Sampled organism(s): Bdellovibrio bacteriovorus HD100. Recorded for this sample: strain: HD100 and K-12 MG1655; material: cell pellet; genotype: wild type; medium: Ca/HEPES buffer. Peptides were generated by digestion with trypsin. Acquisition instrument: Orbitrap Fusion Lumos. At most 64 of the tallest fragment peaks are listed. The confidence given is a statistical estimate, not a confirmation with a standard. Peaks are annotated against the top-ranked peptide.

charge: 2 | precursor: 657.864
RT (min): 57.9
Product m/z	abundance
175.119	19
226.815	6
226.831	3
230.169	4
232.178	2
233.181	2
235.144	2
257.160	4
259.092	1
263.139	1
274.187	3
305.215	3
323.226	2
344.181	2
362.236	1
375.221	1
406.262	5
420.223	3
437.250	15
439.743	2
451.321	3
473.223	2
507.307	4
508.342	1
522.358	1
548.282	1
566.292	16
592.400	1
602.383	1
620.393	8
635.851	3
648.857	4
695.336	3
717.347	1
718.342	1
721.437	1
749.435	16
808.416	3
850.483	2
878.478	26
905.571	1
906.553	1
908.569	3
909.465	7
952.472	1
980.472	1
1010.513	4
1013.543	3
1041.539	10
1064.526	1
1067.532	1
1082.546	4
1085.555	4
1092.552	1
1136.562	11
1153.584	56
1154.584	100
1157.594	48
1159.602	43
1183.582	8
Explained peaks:
175.119 → y1
274.187 → y2
437.250 → y3
566.292 → y4
695.336 → y5
808.416 → y6
909.465 → y7
406.262 → b1
507.307 → b2
620.393 → b3
749.435 → b4
878.478 → b5
1041.539 → b6
257.160 → y2-17
420.223 → y3-17
548.282 → y4-18
602.383 → b3-18
592.400 → a3
721.437 → a4
850.483 → a5
1013.543 → a6
648.857 → precursor-18^2
344.181 → int TLE
473.223 → int TLEE
305.215 → whole tag
Suggested sequence: [+304.2071]-TTLEEYVR
Confidence in the match: 0.99
Other possibilities: -
Modified residues: a TMTpro tag on the N-terminus
Monoisotopic mass: 1313.7152 Da
Intensity explained: 33%
Bonds covered: 7 of 7
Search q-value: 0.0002
Species: Bdellovibrio bacteriovorus
Observed mass: 1313.713 Da